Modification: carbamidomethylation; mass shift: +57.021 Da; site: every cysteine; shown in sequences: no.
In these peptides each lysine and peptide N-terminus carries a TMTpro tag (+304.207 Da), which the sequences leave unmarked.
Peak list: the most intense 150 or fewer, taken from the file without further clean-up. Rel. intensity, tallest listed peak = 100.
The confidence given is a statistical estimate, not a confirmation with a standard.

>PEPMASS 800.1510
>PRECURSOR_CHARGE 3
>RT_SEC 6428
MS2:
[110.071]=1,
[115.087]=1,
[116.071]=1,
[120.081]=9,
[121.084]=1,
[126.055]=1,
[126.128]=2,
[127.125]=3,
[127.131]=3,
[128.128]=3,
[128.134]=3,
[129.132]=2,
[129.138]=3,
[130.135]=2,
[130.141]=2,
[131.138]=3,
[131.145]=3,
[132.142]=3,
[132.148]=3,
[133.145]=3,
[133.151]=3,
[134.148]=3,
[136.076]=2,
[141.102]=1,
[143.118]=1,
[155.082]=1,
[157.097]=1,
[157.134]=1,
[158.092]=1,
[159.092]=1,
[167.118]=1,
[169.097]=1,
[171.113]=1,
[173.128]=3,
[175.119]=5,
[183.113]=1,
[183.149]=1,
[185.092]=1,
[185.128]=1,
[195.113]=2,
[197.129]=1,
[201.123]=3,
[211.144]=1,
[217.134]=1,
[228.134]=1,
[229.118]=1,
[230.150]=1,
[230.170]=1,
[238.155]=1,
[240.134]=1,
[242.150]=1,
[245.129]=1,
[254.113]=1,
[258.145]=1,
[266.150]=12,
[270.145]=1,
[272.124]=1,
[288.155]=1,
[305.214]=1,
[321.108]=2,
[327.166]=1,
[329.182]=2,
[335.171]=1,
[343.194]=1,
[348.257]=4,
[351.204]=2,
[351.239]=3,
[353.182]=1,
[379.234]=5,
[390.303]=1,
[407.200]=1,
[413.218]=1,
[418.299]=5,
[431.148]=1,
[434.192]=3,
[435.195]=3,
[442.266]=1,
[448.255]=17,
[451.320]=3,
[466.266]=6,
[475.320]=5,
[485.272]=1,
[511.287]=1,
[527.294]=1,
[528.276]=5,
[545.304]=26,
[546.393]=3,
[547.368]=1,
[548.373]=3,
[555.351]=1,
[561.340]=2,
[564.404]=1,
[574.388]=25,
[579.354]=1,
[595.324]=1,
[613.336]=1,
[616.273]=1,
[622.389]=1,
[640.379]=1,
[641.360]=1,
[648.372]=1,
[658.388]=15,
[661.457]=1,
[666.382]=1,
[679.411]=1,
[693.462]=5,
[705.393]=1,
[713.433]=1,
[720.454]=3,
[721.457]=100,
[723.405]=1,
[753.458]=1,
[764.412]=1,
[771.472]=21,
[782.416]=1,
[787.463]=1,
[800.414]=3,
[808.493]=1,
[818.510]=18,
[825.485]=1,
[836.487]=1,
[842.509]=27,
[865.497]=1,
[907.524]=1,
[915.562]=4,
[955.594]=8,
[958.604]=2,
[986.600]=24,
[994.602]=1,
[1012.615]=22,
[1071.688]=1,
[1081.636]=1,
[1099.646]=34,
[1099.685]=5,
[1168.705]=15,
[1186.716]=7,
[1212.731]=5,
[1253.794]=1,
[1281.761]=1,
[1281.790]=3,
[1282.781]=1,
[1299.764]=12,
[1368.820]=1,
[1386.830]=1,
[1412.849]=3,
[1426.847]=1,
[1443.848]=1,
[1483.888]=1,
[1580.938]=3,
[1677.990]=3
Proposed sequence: IGVFPPAISISGIALLPSSVR (prob. 99%)
Mods: only the fixed ones
Formula: C106[13C]7H189N25[15N]2O29
Calculated monoisotopic mass: 2397.4320 Da
Matched intensity: 89%
Backbone bonds with an ion: 18 of 20
Precursor neutral mass: 2397.431 Da
Residues the ladder does not order: S18-V20
Annotation:
721.457 b4
1099.646 y11
842.509 y8
545.304 y5
574.388 b3
986.600 b7
1012.615 y10
771.472 y7
818.510 b5
448.255 y4
658.388 y6
1168.705 b9-H2O
266.150 int(PPA)
1299.764 y13
120.081 imm F
955.594 y9
1186.716 b9
466.266 int(PPAIS)
1099.685 b8
693.462 a4
379.234 int(PPAI)
1212.731 y12
418.299 b1
528.276 y5-NH3
175.119 y1
475.320 b2
915.562 b6
128.128 tag reporter
1677.990 y17
132.148 tag reporter
546.393 a3
1580.938 y16
1281.790 b10-H2O
129.138 tag reporter
131.138 tag reporter
127.131 tag reporter
131.145 tag reporter
201.123 int(IS)
128.134 tag reporter
132.142 tag reporter
134.148 tag reporter
173.128 int(IS-CO)
133.151 tag reporter
127.125 tag reporter
133.145 tag reporter
1412.849 y14
130.141 tag reporter
126.128 tag reporter
129.132 tag reporter
130.135 tag reporter
958.604 a7
329.182 int(SGIA)
195.113 int(PP)
169.097 int(PA)
1081.636 y11-H2O
413.218 int(FPPA)
258.145 int(ISG)
242.150 int(GIA)
305.214 tag ion
1483.888 y15
288.155 int(SIS)
641.360 y6-NH3
1386.830 b11
240.134 int(ISG-H2O)
390.303 a1
579.354 int(PPAISI)
272.124 int(PSS)
185.128 int(AI)
270.145 int(SIS-H2O)
1443.848 b12
158.092 y1-NH3
141.102 int(PA-CO)
753.458 y7-H2O
183.149 int(LP-CO)
527.294 y5-H2O
171.113 int(GI)
183.113 int(IS-H2O)
157.134 int(AI-CO)
167.118 int(PP-CO)
1281.761 y13-H2O
254.113 int(PSS-H2O)
1071.688 a8
143.118 int(GI-CO)
185.092 int(PS)
1368.820 b11-H2O
245.129 int(FP)
640.379 y6-H2O
825.485 y8-NH3
121.084 imm F iso1
211.144 int(LP)
157.097 int(GV)
217.134 int(FP-CO)
994.602 y10-H2O

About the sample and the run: Derived from Rattus norvegicus. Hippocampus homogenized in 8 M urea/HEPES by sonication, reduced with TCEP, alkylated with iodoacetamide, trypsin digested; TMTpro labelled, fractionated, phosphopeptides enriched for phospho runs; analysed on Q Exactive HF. Sample conditions: material: hippocampus; time: young adult (8 weeks old at start); tmt mix: ethanol gavage and water gavage rats; fraction: 7. Protease: trypsin. MS used: Q Exactive HF.